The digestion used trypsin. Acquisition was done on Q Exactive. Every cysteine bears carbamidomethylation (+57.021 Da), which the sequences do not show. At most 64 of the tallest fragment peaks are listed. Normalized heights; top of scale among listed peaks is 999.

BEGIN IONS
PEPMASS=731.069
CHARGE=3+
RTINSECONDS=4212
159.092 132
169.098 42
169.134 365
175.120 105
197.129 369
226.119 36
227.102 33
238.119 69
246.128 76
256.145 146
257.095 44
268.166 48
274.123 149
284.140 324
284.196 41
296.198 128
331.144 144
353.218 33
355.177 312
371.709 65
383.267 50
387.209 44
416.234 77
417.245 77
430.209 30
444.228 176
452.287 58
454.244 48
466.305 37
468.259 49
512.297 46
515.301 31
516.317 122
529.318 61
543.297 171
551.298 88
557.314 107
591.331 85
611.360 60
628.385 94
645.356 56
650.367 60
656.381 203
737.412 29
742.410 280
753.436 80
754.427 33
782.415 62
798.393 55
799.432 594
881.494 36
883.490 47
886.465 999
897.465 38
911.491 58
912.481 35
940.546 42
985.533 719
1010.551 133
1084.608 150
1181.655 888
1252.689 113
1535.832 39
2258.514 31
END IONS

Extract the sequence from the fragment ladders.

The precursor, m/z 731.069 with charge state 3+, has neutral mass 2190.185 Da.

The y ions, taken from the C-terminus, build up from water plus a proton (19.018):
y1 175.120: +156.102 = R
y3 417.245: +242.125 = tentatively E + L/I, or K + N, order unknown
y4 516.317: +99.072 = V
y5 645.356: +129.039 = E
y6 742.410: +97.054 = P
y7 799.432: +57.022 = G
y8 886.465: +87.033 = S
y9 985.533: +99.068 = V
y10 1084.608: +99.075 = V
y11 1181.655: +97.047 = P
y12 1252.689: +71.034 = A
y14 1535.832: +283.143 = tentatively P + W, order unknown
Gap between the last y ion and the whole peptide (MH+): 655.36 = a gap, not read here

With a proton (1.007) as the starting point, the b ladder from the N-terminus reads:
b2 274.123: +273.116 = tentatively C(+57.02) + L/I, or S + W, order unknown
b3 387.209: +113.086 = L/I
b4 444.228: +57.019 = G
b5 557.314: +113.086 = L/I
b6 656.381: +99.067 = V
b7 753.436: +97.055 = P
b9 1010.551: +257.115 = tentatively A + W, or E + Q, order unknown

Joining the ladders at b 753.436 and y 1252.689: 186.07 = W

What the steps support is <273.116>LGLVPWAPVVSGPEV<242.125>R; they leave the rest open. Read L as L or I.

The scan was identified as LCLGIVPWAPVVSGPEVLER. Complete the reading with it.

LC[+57.0215] accounts for the 273.116 gap (calc. 273.115).
LE accounts for the 242.125 gap (calc. 242.127).
The whole peptide comes to 2190.187 Da, against 2190.185 measured.

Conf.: 99%
Peak identities: 159.09 (imm W), 169.10 (internal-AP), 169.13 (internal-VP-CO), 175.12 (y1), 197.13 (internal-VP), 227.10 (internal-PE), 246.13 (a2), 256.15 (internal-PW-CO), 268.17 (internal-APV), 274.12 (b2), 284.14 (internal-PW), 284.20 (internal-LGI), 296.20 (internal-PVV), 331.14 (internal-CLG), 355.18 (internal-PWA), 371.71 (y6++), 383.27 (internal-LGIV), 387.21 (b3), 416.23 (a4), 417.25 (y3), 444.23 (b4), 454.24 (internal-VPWA), 516.32 (y4), 529.32 (a5), 551.30 (internal-PWAPV), 557.31 (b5), 591.33 (y11++), 628.39 (a6), 645.36 (y5), 650.37 (internal-PWAPVV), 656.38 (b6), 742.41 (y6), 753.44 (b7), 782.42 (y7-NH3), 799.43 (y7), 886.47 (y8), 985.53 (y9), 1010.55 (b9), 1084.61 (y10), 1181.66 (y11), 1252.69 (y12), 1535.83 (y14)